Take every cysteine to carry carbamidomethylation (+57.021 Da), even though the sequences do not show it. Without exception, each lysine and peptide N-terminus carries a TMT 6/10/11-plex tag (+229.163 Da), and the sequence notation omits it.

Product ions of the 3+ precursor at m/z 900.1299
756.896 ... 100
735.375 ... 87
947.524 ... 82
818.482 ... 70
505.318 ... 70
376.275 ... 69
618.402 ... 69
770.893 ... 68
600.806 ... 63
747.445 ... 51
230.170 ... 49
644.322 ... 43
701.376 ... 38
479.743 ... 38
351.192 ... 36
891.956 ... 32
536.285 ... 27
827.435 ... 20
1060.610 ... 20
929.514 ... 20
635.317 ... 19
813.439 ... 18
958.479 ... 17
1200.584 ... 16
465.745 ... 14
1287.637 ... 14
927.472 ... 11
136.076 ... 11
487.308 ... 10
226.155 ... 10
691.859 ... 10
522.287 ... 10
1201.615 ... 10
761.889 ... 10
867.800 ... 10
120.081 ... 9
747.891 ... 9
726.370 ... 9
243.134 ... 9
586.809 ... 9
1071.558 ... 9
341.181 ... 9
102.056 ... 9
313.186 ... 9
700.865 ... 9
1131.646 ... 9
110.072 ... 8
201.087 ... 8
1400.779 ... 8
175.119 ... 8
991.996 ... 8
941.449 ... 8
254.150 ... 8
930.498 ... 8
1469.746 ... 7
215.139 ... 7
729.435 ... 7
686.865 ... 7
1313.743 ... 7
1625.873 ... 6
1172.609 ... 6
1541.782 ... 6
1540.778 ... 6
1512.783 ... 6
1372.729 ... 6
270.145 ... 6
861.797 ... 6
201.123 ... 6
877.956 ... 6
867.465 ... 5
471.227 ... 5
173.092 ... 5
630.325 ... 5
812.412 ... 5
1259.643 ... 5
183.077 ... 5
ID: RAEDQELESLS[+79.9663]AIEAELEK
Reliability: almost certain
Formula: C106[13C]8H191N26[15N]2O44P
Precursor error: +6.0 ppm
Backbone bonds with an ion: 14 of 18
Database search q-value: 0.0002
Source protein: Chromogranin-A (Chga, P10354)
Location: 437-455
Species: Rattus norvegicus
Precursor neutral mass: 2697.368 Da
Order taken from the database: R1-D4, Q5-E6
Identified fragments: y1 (376.275), y2 (505.318), y3 (618.402), y4 (747.445), y5 (818.482), y6 (947.524), y7 (1060.610), y8 (1131.646), b4 (701.376), b4++ (351.192), b6 (958.479), b6++ (479.743), b7 (1071.558), b7++ (536.285), b8++ (600.806), b9 (1287.637), b9++ (644.322), b10++ (700.865), y2-H2O (487.308), y4-H2O (729.435), y6-H2O (929.514), y6-NH3 (930.498), y10-H3PO4 (1313.743), y11-H3PO4 (1400.779), b5-NH3 (812.412), b6-NH3 (941.449), b6-NH3++ (471.227), b9-H2O++ (635.317), b10-H2O++ (691.859), b11-H3PO4 (1469.746), b11-H3PO4++ (735.375), b12-H3PO4 (1540.778), b12-H3PO4++ (770.893), b13-H3PO4++ (827.435), b14-H3PO4++ (891.956), b15-H3PO4++ (927.472), b16-H3PO4++ (991.996), a9 (1259.643), p-H3PO4+++ (867.465), internal AE-CO (173.092), internal AE-H2O (183.077), internal AE (201.087), internal SL (201.123), internal EL-CO (215.139), internal EL (243.134), immonium E (102.056), whole tag (230.170), p-H3PO4+++ iso1 (867.800), b12-H3PO4 iso1 (1541.782)

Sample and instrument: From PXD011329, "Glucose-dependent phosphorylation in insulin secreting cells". Sample organism: Rattus norvegicus. Experimental condition: strain: INS-1E; material: cell lysate; medium: Krebs-Ringer bicarbonate HEPES buffer; extract: TiO2 phosphopeptide-enriched; multiplexed conditions: high glucose 16.7 mM and low glucose 2.5 mM at 5, 30 and 60 min. Protease used: trypsin. Spectrometer: LTQ Orbitrap Elite.